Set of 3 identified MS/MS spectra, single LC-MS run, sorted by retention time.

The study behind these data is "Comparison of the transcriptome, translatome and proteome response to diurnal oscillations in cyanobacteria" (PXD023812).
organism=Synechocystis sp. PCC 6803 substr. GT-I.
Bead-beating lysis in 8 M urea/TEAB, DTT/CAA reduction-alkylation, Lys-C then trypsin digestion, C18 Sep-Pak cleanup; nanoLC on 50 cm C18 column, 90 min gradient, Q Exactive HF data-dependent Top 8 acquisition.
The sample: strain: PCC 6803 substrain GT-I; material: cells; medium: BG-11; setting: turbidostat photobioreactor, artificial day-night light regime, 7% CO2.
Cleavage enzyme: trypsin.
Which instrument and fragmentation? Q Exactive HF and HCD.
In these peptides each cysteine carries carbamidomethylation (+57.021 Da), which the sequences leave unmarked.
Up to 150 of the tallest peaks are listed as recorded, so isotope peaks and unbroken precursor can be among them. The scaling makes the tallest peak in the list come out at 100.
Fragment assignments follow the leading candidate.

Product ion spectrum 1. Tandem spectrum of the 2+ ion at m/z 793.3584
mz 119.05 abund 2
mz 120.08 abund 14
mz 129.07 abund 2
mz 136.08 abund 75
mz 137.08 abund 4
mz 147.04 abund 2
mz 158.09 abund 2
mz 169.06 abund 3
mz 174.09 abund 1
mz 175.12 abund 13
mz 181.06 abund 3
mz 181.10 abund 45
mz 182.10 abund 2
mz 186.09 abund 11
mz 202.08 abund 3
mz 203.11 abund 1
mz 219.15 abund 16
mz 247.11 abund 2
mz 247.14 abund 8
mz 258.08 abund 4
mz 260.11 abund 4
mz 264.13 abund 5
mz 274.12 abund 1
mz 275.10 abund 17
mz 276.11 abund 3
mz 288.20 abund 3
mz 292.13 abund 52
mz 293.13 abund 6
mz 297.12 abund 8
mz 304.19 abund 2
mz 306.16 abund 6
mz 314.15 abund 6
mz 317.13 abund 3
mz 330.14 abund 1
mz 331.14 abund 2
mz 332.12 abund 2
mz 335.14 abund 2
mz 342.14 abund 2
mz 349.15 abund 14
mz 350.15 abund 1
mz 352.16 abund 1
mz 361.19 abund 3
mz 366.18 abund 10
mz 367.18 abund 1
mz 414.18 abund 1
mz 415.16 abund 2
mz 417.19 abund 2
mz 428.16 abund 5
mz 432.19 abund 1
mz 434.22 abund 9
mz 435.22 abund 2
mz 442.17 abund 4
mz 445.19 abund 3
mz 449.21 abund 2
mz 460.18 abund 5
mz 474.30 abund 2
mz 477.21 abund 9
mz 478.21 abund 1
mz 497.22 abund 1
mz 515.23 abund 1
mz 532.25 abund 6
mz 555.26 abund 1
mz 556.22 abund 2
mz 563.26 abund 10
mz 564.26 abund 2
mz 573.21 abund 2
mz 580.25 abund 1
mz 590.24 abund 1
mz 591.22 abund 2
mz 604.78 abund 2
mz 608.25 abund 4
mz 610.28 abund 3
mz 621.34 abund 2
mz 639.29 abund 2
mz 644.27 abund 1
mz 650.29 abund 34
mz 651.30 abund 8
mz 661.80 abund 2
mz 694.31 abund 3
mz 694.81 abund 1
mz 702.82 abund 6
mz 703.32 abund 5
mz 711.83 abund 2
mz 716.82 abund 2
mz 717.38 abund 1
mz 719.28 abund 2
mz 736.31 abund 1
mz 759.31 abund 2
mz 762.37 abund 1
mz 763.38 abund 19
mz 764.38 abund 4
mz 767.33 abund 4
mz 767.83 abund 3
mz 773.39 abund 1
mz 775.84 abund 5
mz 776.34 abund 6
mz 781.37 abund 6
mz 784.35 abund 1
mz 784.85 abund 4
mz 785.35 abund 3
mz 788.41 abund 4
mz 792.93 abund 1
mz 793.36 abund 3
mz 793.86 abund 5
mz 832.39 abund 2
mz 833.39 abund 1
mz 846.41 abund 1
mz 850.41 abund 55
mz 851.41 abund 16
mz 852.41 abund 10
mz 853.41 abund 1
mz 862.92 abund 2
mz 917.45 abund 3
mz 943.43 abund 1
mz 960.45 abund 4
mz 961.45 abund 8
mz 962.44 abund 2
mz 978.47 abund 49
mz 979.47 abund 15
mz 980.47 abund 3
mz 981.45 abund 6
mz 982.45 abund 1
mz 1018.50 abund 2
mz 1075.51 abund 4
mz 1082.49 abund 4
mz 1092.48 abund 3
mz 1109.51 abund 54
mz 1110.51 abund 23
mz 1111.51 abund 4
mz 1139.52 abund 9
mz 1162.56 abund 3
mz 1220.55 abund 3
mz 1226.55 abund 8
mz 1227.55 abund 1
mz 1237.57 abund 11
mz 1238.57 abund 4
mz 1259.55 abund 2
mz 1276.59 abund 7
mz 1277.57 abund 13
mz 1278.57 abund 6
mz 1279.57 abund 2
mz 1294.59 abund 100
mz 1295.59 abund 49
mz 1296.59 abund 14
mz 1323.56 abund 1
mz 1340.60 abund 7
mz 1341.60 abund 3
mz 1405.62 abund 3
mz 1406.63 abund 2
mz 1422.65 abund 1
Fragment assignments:
y1 175.12
y2 306.16
y3 434.22
y4 563.26
y5 650.29
y6 763.38
y7 850.41
y8 978.47
y9 1109.51
y9²⁺ 555.26
y10 1237.57
y11 1294.59
y12 1422.65
y12²⁺ 711.83
b2 292.13
b3 349.15
b4 477.21
b5 608.25
b6 736.31
y1-NH3 158.09
y3-NH3 417.19
y7-H2O 832.39
y8-H2O 960.45
y8-NH3 961.45
y9-NH3 1092.48
y10-NH3 1220.55
y10-H2O²⁺ 610.28
y11-H2O 1276.59
y11-NH3 1277.57
y11-NH3²⁺ 639.29
y12-NH3 1405.62
y12-H2O²⁺ 702.82
b2-H2O 274.12
b2-NH3 275.10
b3-H2O 331.14
b3-NH3 332.12
b4-NH3 460.18
b5-H2O 590.24
b5-NH3 591.22
b6-NH3 719.28
a2 264.13
a4 449.21
a5 580.25
precursor-NH3²⁺ 784.85
precursor²⁺ 793.36
int QG 186.09
int QM 260.11
int QGQ 314.15
int GQM 317.13
int QGQM 445.19
imm Y 136.08
imm Y iso1 137.08
b2-NH3 iso1 276.11
b2 iso1 293.13
b3 iso1 350.15
y3 iso1 435.22
b4 iso1 478.21
y4 iso1 564.26
y5 iso1 651.30
y12-H2O²⁺ iso1 703.32
y6 iso1 764.38
precursor-NH3²⁺ iso1 785.35
precursor²⁺ iso1 793.86
y7-H2O iso1 833.39
y7 iso1 851.41
y8-NH3 iso1 962.44
y8 iso1 979.47
y8 iso2 980.47
y9 iso1 1110.51
y9 iso2 1111.51
y10 iso1 1238.57
y11-NH3 iso1 1278.57
y11-NH3 iso2 1279.57
y11 iso1 1295.59
y11 iso2 1296.59
y12-NH3 iso1 1406.63
Suggested sequence: YQGQMQSLSEQMR
P(correct): 99%
Explained intensity: 75%
Backbone bonds with an ion: 12 of 12
Organism: Synechocystis sp.
Likely also present: FVNSGTEACM(+15.99)SVLR, 2+, precursor 793.87. Ions: b2 247.14, y2 288.20, b3 361.19, y4 474.30, y5 621.34, y6 781.37, y7 852.41, y8 981.45, y9 1082.49, y10 1139.52, y11 1226.55, y12 1340.60

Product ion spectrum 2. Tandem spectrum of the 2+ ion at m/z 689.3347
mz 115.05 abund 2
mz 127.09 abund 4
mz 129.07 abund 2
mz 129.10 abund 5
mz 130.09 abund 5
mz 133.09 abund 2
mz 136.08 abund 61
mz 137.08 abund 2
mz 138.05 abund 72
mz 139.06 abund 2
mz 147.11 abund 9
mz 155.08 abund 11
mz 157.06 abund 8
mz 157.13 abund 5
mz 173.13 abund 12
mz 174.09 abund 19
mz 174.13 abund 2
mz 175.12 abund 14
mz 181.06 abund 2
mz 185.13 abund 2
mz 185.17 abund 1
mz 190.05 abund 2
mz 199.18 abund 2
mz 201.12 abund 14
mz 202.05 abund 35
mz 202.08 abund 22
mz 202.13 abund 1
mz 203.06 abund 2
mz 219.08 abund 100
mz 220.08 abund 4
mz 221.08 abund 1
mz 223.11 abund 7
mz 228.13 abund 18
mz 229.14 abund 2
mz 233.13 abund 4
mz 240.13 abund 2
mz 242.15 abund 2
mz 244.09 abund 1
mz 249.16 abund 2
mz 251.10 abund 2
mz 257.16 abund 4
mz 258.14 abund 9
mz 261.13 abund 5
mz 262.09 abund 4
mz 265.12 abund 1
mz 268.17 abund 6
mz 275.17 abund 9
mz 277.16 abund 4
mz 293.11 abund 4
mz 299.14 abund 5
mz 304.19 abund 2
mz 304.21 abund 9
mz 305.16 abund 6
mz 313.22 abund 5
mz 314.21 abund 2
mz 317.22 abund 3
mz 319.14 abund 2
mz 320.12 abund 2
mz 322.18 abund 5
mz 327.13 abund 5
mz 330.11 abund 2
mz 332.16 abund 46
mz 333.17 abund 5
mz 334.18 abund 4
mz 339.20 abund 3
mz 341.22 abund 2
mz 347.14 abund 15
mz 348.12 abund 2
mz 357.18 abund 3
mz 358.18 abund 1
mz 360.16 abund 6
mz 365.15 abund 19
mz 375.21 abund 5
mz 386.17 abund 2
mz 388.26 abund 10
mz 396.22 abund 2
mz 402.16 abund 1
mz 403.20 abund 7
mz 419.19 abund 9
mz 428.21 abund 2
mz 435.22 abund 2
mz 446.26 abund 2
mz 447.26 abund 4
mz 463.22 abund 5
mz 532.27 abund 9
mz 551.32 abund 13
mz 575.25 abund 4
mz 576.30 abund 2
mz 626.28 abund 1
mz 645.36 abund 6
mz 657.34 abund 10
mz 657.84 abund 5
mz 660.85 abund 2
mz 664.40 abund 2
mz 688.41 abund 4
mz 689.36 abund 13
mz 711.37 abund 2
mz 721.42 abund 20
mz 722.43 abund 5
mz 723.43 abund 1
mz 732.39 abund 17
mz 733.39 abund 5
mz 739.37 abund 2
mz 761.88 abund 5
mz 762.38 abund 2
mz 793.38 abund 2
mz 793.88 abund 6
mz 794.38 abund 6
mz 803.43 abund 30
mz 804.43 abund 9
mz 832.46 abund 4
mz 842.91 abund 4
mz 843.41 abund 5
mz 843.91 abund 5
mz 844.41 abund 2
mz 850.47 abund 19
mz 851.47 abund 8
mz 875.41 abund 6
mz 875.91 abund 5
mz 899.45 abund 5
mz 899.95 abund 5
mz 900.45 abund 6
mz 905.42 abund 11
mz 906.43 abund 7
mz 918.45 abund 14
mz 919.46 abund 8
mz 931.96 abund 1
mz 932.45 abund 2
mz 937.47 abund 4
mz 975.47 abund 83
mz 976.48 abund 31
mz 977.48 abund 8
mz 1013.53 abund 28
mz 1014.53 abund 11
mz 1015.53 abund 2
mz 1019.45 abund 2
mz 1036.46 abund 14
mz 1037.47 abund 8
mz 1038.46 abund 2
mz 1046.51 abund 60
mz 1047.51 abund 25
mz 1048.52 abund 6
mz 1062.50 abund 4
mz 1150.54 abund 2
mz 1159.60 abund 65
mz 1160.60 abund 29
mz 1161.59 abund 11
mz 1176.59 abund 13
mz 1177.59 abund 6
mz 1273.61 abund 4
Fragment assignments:
y1 147.11
y2 275.17
y3 388.26
y4 551.32
y5 664.40
y6 721.42
y7 850.47
y8 1013.53
y9 1176.59
b2 202.08
b3 365.15
y1-H2O 129.10
y1-NH3 130.09
y2-H2O 257.16
y2-NH3 258.14
y7-H2O 832.46
b3-H2O 347.14
b3-NH3 348.12
a2 174.09
int GIY 334.18
int GIYL 447.26
int YEGI 463.22
imm Y 136.08
imm Y iso1 137.08
y6 iso1 722.43
y6 iso2 723.43
y7 iso1 851.47
y8 iso1 1014.53
y8 iso2 1015.53
y9 iso1 1177.59
Suggested sequence: NSYYEGIYLQK
P(correct): 99%
Explained intensity: 23%
Backbone bonds with an ion: 9 of 10
Organism: Synechocystis sp.

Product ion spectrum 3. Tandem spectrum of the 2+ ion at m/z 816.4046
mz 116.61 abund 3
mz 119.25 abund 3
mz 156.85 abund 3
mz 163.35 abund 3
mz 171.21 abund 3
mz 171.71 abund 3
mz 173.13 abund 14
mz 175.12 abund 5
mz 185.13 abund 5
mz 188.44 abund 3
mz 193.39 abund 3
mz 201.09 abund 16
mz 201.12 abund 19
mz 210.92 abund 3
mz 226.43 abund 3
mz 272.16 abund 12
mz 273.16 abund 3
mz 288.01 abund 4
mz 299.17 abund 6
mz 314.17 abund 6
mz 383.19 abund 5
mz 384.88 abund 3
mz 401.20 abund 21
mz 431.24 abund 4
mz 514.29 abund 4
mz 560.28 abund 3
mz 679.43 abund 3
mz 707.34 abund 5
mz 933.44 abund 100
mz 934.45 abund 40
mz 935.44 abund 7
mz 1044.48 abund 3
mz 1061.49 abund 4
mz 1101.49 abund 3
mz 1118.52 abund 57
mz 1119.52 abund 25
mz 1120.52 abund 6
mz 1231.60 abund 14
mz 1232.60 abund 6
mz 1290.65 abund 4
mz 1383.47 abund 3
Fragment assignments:
y1 175.12
y3 431.24
y4 560.28
y5 707.34
y7 933.44
y8 1061.49
y9 1118.52
y10 1231.60
b2 201.12
b3 272.16
b4 401.20
b5 514.29
y8-NH3 1044.48
y9-NH3 1101.49
b4-H2O 383.19
a2 173.13
int LA 185.13
int AE 201.09
int LGQ 299.17
int LAE 314.17
b3 iso1 273.16
y7 iso1 934.45
y7 iso2 935.44
y9 iso1 1119.52
y9 iso2 1120.52
y10 iso1 1232.60
Suggested sequence: SLAELGQPEFEQQR
P(correct): 99%
Explained intensity: 89%
Backbone bonds with an ion: 10 of 13
Organism: Synechocystis sp.